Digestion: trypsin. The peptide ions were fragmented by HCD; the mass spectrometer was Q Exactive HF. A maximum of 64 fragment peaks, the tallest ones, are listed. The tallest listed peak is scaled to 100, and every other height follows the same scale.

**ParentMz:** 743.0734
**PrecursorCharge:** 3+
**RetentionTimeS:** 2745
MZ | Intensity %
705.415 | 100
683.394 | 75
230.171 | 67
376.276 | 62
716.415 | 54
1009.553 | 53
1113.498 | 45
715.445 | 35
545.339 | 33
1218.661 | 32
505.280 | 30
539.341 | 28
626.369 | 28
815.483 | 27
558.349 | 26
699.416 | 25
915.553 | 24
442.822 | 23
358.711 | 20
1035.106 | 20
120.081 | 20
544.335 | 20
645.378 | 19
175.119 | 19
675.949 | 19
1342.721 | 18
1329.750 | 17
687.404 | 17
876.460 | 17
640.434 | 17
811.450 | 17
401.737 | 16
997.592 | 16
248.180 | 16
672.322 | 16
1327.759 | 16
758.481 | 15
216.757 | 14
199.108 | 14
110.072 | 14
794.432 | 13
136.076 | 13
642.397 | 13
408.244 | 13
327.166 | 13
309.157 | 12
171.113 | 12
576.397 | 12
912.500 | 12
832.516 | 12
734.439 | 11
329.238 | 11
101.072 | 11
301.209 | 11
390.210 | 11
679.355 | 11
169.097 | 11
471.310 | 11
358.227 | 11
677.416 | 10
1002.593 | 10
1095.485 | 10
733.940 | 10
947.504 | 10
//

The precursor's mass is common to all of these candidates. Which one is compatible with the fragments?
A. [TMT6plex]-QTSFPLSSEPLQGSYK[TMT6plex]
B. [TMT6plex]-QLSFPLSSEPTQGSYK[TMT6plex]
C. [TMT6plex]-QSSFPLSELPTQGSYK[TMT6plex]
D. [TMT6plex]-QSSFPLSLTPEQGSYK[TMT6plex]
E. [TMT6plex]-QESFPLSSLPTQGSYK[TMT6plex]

The answer is B.

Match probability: 99%
Annotation:
101.072 → imm(Q)
120.081 → imm(F)
136.076 → imm(Y)
171.113 → int(PT-CO)
199.108 → int(PT)
230.171 → cleaved tag
309.157 → int(PTQ-H2O)
327.166 → int(PTQ)
358.227 → b1
376.276 → y1
471.310 → b2
505.280 → y7++
539.341 → y2
558.349 → b3
626.369 → y3
677.416 → a4
683.394 → y4
687.404 → b4-H2O
705.415 → b4
794.432 → y5-NH3
811.450 → y5
912.500 → y6
915.553 → b6
1002.593 → b7
1009.553 → y7
1218.661 → b9